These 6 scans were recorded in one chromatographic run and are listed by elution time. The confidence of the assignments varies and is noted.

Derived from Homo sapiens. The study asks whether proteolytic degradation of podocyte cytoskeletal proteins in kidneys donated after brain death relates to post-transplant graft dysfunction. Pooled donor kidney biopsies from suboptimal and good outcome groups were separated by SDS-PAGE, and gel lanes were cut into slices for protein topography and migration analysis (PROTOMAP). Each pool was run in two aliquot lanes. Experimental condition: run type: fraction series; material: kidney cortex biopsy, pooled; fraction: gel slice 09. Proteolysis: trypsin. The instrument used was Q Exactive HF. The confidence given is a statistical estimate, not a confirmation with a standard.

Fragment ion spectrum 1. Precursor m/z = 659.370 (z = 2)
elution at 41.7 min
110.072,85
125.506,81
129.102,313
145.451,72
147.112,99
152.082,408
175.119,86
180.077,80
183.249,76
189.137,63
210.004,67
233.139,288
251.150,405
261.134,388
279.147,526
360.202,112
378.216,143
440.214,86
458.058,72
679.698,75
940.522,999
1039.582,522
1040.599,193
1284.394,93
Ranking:
1) (ac)-HVVPNEVVVQR, probability 30%
Precursor neutral mass: 1316.725 Da
Annotated peaks:
110.072,85 = Imm-H
125.506,81 = none
129.102,313 = none
145.451,72 = none
147.112,99 = none
152.082,408 = a1+
175.119,86 = y1+
180.077,80 = b1+
183.249,76 = none
189.137,63 = none
210.004,67 = none
233.139,288 = none
251.150,405 = a2+
261.134,388 = b2-H2O+
279.147,526 = b2+
360.202,112 = b3-H2O+
378.216,143 = b3+
440.214,86 = internal-VPNE
458.058,72 = none
679.698,75 = none
940.522,999 = y8+
1039.582,522 = y9+
1040.599,193 = none
1284.394,93 = none

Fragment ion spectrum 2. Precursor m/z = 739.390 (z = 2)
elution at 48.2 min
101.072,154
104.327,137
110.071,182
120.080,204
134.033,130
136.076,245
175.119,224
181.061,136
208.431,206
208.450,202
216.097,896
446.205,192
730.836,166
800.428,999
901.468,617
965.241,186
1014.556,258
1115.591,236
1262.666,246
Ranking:
1) SQFTITPGSE(me)QIR, probability 80%
Precursor neutral mass: 1476.765 Da
Annotated peaks:
101.072,154 = Imm-Q
104.327,137 = none
110.071,182 = none
120.080,204 = Imm-F
134.033,130 = none
136.076,245 = none
175.119,224 = y1+
181.061,136 = none
208.431,206 = none
208.450,202 = none
216.097,896 = b2+
446.205,192 = b4-H2O+
730.836,166 = none
800.428,999 = y7+
901.468,617 = y8+
965.241,186 = none
1014.556,258 = y9+
1115.591,236 = y10+
1262.666,246 = y11+

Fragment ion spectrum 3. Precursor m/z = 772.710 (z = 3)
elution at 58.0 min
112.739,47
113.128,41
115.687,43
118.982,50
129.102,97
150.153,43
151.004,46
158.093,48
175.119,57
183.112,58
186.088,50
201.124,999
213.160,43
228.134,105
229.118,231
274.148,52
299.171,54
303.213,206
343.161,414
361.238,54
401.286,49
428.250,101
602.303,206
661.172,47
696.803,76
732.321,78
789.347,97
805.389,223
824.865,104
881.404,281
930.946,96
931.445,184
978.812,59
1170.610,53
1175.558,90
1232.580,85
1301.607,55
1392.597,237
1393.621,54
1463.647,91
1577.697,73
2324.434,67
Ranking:
1) DLGGIVLANAC(cam)GPC(cam)IGQW(ox)DRK, probability 70%
Precursor neutral mass: 2315.108 Da
Annotated peaks:
112.739,47 = none
113.128,41 = none
115.687,43 = none
118.982,50 = none
129.102,97 = y1-H2O+
150.153,43 = none
151.004,46 = none
158.093,48 = internal-AN-CO
175.119,57 = none
183.112,58 = none
186.088,50 = internal-AN
201.124,999 = a2+
213.160,43 = internal-IV
228.134,105 = internal-LGG
229.118,231 = b2+
274.148,52 = none
299.171,54 = internal-LAN
303.213,206 = y2+
343.161,414 = b4+
361.238,54 = none
401.286,49 = none
428.250,101 = none
602.303,206 = y4-H2O+
661.172,47 = none
696.803,76 = y11++
732.321,78 = y12++
789.347,97 = y13++
805.389,223 = y6+
824.865,104 = y14++
881.404,281 = y15++
930.946,96 = y16++
931.445,184 = y16++ M+1
978.812,59 = none
1170.610,53 = none
1175.558,90 = y9+
1232.580,85 = y10+
1301.607,55 = none
1392.597,237 = y11+
1393.621,54 = none
1463.647,91 = y12+
1577.697,73 = y13+
2324.434,67 = none

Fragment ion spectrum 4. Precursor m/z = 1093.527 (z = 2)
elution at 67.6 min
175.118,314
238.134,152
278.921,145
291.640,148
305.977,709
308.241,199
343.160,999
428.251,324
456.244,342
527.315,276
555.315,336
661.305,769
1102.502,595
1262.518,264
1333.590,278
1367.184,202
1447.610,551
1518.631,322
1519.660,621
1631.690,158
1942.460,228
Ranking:
1) DLGGIVLANAC(cam)GPC(pam)IGQWDR, probability 70%
Precursor neutral mass: 2185.039 Da
Annotated peaks:
175.118,314 = y1+
238.134,152 = none
278.921,145 = none
291.640,148 = none
305.977,709 = none
308.241,199 = none
343.160,999 = b4+
428.251,324 = a5+
456.244,342 = b5+
527.315,276 = a6+
555.315,336 = b6+
661.305,769 = y5+
1102.502,595 = y9+
1262.518,264 = y10+
1333.590,278 = y11+
1367.184,202 = none
1447.610,551 = y12+
1518.631,322 = y13+
1519.660,621 = none
1631.690,158 = none
1942.460,228 = none

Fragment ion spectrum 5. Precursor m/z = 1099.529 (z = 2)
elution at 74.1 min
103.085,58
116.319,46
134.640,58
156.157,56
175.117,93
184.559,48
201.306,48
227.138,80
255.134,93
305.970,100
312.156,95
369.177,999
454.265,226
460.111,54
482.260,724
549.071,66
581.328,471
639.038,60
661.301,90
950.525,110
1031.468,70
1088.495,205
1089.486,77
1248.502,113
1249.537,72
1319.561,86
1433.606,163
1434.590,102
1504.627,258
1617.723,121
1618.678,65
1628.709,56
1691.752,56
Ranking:
1) (+26)-DLGGIVLANAC(cam)GPC(cam)IGQWDR, probability 90%
Modified residues: an acetaldehyde adduct on the N-terminus, carbamidomethylation on C11 and carbamidomethylation on C14 | Precursor neutral mass: 2197.043 Da
Annotated peaks:
103.085,58 = none
116.319,46 = none
134.640,58 = none
156.157,56 = none
175.117,93 = y1+
184.559,48 = none
201.306,48 = none
227.138,80 = a2+
255.134,93 = b2+
305.970,100 = none
312.156,95 = b3+
369.177,999 = b4+
454.265,226 = a5+
460.111,54 = none
482.260,724 = b5+
549.071,66 = none
581.328,471 = b6+
639.038,60 = none
661.301,90 = y5+
950.525,110 = b10+
1031.468,70 = y8+
1088.495,205 = y9+
1089.486,77 = none
1248.502,113 = y10+
1249.537,72 = none
1319.561,86 = y11+
1433.606,163 = y12+
1434.590,102 = none
1504.627,258 = y13+
1617.723,121 = y14+
1618.678,65 = none
1628.709,56 = none
1691.752,56 = none

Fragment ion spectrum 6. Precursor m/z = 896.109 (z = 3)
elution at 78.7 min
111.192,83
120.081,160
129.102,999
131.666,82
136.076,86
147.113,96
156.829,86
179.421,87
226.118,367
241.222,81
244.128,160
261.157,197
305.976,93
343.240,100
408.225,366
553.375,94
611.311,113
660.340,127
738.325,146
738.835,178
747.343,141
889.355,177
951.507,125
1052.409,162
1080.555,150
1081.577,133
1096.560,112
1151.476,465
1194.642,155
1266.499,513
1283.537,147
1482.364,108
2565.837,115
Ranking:
1) C(pyrocam)YPDRVDYVDKVLETTVEIFNK, probability 35%
Precursor neutral mass: 2685.305 Da
Annotated peaks:
111.192,83 = none
120.081,160 = Imm-F
129.102,999 = y1-H2O+
131.666,82 = none
136.076,86 = Imm-Y
147.113,96 = y1+
156.829,86 = none
179.421,87 = none
226.118,367 = none
241.222,81 = none
244.128,160 = y2-NH3+
261.157,197 = y2+
305.976,93 = none
343.240,100 = none
408.225,366 = y3+
553.375,94 = none
611.311,113 = none
660.340,127 = none
738.325,146 = b12-H2O++
738.835,178 = b12-NH3++
747.343,141 = b12++
889.355,177 = b7+
951.507,125 = y8+
1052.409,162 = b8+
1080.555,150 = y9+
1081.577,133 = none
1096.560,112 = none
1151.476,465 = b9+
1194.642,155 = none
1266.499,513 = b10+
1283.537,147 = none
1482.364,108 = none
2565.837,115 = none